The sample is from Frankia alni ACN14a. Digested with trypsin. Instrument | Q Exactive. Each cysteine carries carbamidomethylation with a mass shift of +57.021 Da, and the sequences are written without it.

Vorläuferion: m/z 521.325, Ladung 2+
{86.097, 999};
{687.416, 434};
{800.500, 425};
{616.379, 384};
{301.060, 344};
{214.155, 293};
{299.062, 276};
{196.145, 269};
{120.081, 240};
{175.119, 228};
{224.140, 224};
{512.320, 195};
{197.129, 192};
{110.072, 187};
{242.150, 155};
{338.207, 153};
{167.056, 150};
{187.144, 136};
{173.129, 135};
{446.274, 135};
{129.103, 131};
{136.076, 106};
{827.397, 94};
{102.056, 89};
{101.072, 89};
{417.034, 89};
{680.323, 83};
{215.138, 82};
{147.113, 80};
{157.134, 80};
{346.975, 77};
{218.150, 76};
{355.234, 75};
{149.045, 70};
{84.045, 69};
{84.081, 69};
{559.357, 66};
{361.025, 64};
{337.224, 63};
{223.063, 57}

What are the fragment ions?
y_1 = 175.119, y_4 = 446.274, y_5 = 559.357, y_6 = 616.379, y_7 = 687.416, y_8 = 800.500, b_2 = 242.150, b_3 = 355.234, b_2-H2O = 224.140, b_3-H2O = 337.224, b_3-NH3 = 338.207, a_1 = 101.072, a_2 = 214.155, prec-H2O^2 = 512.320, LT-CO internal = 187.144, LT-H2O internal = 197.129, LT internal = 215.138, immonium Q-NH3 = 84.045, immonium L/I = 86.097

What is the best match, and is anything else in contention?
QLLAGLTAVR [99%]

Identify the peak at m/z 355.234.
m/z 355.234 is assigned as b_3, that is, the first 3 residues (QLL), charge 1+.